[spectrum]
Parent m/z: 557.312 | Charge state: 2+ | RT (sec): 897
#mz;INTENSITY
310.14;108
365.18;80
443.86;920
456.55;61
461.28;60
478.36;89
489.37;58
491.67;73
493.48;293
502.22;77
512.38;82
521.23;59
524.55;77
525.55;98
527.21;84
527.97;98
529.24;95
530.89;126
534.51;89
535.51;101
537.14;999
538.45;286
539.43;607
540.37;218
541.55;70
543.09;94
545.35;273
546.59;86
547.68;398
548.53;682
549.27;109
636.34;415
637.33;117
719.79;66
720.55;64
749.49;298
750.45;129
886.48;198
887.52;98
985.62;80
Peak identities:
ion	m/z
y4	489.37
y5 +F	636.34
y6 +I	749.49
y7 +H	886.48
y7(2+)	443.86
y8 +V	985.62
y8(2+)	493.48
b3 +KVH	365.18
b4 +I	478.36
b4-NH3	461.28
parent-H2O(2+)	548.53
y5+i	637.33
y6+i	750.45
y7+i	887.52
Best hit: KVHIFQGER
Estimated probability: 0.99
Modifications: none
Chemical formula: C50H80N16O13
Share of listed intensity explained: 44%
Cleavages seen: 5 of 8
Precursor neutral mass: 1112.609 Da
Residues whose order the peaks leave open: Q6-R9

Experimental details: Sample details: run type: fraction series; organism: Methanosaeta and Candidatus Velamenicoccus archaeovorus (enrichment culture); material: cells; medium: methanogenic medium with limonene as carbon source; fraction: gel slice 10. Proteins were cut into peptides with trypsin. For these measurements the instrument was LTQ Orbitrap Velos and fragmentation was done by CID. Fragment m/z values are accurate only to about 0.5.